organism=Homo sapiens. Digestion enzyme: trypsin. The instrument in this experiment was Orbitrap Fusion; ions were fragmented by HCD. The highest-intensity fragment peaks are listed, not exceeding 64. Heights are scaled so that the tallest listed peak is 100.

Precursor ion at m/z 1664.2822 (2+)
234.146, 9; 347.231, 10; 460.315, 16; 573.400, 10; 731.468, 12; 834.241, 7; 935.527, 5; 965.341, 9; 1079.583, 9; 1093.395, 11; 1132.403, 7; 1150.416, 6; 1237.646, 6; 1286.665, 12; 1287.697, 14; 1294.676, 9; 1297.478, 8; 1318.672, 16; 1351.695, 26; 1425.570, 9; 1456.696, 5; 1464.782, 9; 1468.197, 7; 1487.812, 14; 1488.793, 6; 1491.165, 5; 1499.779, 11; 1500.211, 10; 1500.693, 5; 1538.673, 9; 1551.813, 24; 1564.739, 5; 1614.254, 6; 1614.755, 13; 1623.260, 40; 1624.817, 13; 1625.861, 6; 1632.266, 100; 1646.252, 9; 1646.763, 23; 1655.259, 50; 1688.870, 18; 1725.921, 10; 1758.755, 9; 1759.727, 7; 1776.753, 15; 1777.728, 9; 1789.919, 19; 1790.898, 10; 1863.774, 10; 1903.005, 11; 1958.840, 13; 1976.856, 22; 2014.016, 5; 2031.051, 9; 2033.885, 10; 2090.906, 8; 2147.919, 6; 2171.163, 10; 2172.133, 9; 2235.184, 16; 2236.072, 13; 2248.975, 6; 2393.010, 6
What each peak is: y2 (234.146), y3 (347.231), y4 (460.315), y5 (573.400), y7 (731.468), y9 (935.527), y11 (1079.583), y13 (1237.646), y14 (1294.676), y15 (1351.695), y16 (1464.782), y17 (1551.813), y18 (1688.870), y19 (1789.919), y20 (1903.005), y21 (2031.051), y26^2 (1318.672), b8 (965.341), b9 (1093.395), b10 (1150.416), b11 (1297.478), b15 (1776.753), b16 (1863.774), b17 (1976.856), b18 (2033.885), b19 (2090.906), b20 (2147.919), b21 (2248.975), b23 (2393.010), b29^2 (1491.165), y15-CH4SO (1287.697), y17-CH4SO (1487.812), y19-CH4SO (1725.921), y23-CH4SO (2171.163), y26-CH4SO^2 (1286.665), b7-H2O (834.241), b10-H2O (1132.403), b15-NH3 (1759.727), b17-H2O (1958.840), prec-CH4SO^2 (1632.266), prec-H2O^2 (1655.259)
Top candidate: EAESC[+57.0215]DC[+57.0215]LQGFQLTHSLGGGTGSGM[+15.9949]GTLLISK
Confidence: 0.70
Also possible: EAESC[+57.0215]DC[+57.0215]LQGFQLTHSLGGGTGSGM[+15.9949]GTLLLSK, probability 0.25
Mass alone cannot separate the I and L versions.
Precursor neutral mass: 3326.550 Da